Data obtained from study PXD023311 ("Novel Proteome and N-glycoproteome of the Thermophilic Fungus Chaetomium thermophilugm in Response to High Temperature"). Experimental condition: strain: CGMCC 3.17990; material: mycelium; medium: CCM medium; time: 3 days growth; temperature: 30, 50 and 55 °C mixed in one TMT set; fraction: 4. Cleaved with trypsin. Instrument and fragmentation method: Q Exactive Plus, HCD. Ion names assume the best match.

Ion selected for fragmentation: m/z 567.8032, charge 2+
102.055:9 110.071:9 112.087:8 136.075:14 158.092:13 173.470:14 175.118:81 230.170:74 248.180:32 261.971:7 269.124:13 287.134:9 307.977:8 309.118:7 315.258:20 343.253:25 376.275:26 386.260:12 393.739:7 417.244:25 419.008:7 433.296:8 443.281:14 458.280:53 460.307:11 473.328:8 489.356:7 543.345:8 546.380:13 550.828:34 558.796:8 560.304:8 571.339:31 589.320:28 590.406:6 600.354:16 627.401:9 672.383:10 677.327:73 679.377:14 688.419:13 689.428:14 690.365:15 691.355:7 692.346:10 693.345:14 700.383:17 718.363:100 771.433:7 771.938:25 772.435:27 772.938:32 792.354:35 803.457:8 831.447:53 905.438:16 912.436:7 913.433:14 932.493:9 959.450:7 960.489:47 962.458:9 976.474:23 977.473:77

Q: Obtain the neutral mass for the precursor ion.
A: The expression (m/z − 1.00728) × 2 evaluates to 1133.592 Da.

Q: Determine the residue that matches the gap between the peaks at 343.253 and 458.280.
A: The gap comes to 115.027. The residue that fits is aspartate (D), residue mass 115.027.

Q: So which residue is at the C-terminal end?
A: R, that is, arginine.

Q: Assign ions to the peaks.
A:
b4	718.363
y1	175.118
intact tag	230.170
y5	677.327
b2	458.280
b5	831.447
b6	960.489
y6	792.354
b3	589.320
y3	417.244
b1	343.253
a1	315.258
a4	690.365
y1-NH3	158.092
a6	932.493
imm E	102.055
y2-NH3	287.134
imm R-NH3	112.087
precursor-H2O(2+)	558.796
a5	803.457

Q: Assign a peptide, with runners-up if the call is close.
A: (+229.16)-IDMELER (confidence 99%)

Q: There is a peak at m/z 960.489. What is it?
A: The ion b6 gives the peak at m/z 960.489; it corresponds to the first 6 residues (IDMELE), charge 1+.

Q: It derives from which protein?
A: Glutamine-dependent NAD(+) synthetase (CTHT_0066730, G0SGL2, Chaetomium thermophilum), residues 649 to 655.

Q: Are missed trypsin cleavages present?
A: Count: 0.

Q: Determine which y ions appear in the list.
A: y1, y3, y5 and y6.